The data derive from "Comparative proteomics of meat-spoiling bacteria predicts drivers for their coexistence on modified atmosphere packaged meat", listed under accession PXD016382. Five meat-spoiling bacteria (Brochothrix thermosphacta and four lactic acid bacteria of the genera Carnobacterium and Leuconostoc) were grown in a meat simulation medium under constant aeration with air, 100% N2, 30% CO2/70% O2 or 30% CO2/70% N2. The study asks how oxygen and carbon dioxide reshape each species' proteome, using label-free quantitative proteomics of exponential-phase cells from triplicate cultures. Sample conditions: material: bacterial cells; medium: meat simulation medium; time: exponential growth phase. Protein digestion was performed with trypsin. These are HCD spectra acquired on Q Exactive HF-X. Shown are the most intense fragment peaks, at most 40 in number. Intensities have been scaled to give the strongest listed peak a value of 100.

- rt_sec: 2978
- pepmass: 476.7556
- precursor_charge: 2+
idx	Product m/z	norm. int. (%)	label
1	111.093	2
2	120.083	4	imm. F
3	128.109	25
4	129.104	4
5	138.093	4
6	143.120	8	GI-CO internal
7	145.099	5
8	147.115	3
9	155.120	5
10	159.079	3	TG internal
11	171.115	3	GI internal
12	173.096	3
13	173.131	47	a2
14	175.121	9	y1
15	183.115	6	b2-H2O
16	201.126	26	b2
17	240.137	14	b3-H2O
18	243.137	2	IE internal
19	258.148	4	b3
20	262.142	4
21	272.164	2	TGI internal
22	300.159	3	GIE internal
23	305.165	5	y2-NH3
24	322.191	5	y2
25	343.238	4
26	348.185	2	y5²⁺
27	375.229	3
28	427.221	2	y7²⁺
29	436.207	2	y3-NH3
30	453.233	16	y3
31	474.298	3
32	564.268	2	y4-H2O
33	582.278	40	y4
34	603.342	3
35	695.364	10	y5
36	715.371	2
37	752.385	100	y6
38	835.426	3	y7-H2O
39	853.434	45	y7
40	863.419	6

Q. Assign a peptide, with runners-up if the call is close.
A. VTGIEMFR (confidence 99%)

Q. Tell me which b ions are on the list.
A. b2 and b3.

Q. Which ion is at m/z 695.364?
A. m/z 695.364 is identified as y5, representing the last 5 residues (IEMFR), charge 1+.

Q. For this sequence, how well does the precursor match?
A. theoretical_mz=476.7497; error=+12.4 ppm.

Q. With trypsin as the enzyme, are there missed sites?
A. Missed sites: 0.